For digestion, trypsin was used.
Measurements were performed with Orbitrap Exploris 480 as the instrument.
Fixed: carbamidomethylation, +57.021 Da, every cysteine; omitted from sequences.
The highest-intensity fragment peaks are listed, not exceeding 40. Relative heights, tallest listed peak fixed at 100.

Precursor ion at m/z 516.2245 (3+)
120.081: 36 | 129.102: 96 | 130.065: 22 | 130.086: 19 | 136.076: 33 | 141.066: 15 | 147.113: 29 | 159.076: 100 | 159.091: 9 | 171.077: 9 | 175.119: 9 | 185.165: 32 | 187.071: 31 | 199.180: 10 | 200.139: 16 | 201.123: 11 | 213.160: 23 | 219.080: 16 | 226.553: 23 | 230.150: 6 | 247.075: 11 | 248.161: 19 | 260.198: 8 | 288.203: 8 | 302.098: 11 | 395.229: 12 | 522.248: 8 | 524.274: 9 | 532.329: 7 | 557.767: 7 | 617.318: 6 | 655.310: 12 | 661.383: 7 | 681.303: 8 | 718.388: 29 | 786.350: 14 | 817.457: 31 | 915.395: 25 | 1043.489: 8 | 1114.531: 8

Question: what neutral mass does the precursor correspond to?
(m/z − 1.00728) × 3 = 1545.652 Da.

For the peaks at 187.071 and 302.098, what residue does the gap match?
The residue matching the gap of 115.027 is aspartate (D), residue mass 115.027.

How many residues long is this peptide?
Length: 13 residues.

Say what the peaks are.
147.11 -> y1, 248.16 -> y2, 395.23 -> y3, 524.27 -> y4, 655.31 -> y5, 786.35 -> y6, 915.40 -> y7, 1043.49 -> y8, 522.25 -> y8++, 1114.53 -> y9, 557.77 -> y9++, 187.07 -> b2, 302.10 -> b3, 129.10 -> y1-H2O, 130.09 -> y1-NH3, 230.15 -> y2-H2O, 159.08 -> a2, 200.14 -> int(AK), 219.08 -> int(DM-CO), 247.08 -> int(DM), 120.08 -> imm. F

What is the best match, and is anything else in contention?
DADMAKEMMEFTK
Confidence: 0.99
Other candidates: nothing close

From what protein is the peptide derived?
Flagellin (Ferpe_1852, H9UEF9), residues 350 to 362.